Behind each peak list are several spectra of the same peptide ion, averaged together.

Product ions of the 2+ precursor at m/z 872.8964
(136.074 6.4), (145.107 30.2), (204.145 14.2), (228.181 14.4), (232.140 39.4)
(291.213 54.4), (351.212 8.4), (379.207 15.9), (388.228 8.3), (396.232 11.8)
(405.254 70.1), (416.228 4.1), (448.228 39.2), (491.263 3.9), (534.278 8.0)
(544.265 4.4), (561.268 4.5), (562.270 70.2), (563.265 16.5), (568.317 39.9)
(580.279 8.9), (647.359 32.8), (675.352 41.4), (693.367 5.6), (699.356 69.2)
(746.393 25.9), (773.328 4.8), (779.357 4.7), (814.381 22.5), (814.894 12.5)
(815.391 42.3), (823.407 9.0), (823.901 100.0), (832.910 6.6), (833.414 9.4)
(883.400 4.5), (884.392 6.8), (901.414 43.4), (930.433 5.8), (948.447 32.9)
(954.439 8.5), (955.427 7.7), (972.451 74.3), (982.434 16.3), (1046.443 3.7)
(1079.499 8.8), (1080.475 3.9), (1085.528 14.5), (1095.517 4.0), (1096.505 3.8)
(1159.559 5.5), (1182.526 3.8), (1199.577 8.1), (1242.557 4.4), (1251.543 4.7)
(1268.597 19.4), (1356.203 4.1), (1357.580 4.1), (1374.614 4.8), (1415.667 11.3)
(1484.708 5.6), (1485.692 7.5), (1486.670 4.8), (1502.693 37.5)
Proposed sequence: [+144.1021]-SFS[+79.9663]NIASDMYNK[+144.1021] (99%)
Modifications: an iTRAQ 4-plex tag on the N-terminus, phosphorylation on S3 and an iTRAQ 4-plex tag on K12
Chemical formula: C67[13C]6H114N17[15N]2O26PS
Explained intensity: 75%
Order taken from the database: none
Peak identities:
136.074,Imm-Y
145.107,intact tag
204.145,a1
232.140,b1
291.213,y1
351.212,a2
379.207,b2
388.228,y2-NH3
405.254,y2
448.228,b3-H3PO4
562.270,b4-H3PO4
563.265,b4-H3PO4 isotope
568.317,y3
675.352,b5-H3PO4
699.356,y4
746.393,b6-H3PO4
773.328,b5
814.381,y5
823.901,precursor-H3PO4++
833.414,b7-H3PO4
883.400,y6-H2O
884.392,y6-NH3
901.414,y6
948.447,b8-H3PO4
954.439,y7-H2O
955.427,y7-NH3
972.451,y7
1085.528,y8
1199.577,y9
1242.557,b10-H3PO4
1268.597,y10-H3PO4
1415.667,y11-H3PO4

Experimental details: Organism: Plasmodium falciparum. Fragmentation was carried out by HCD.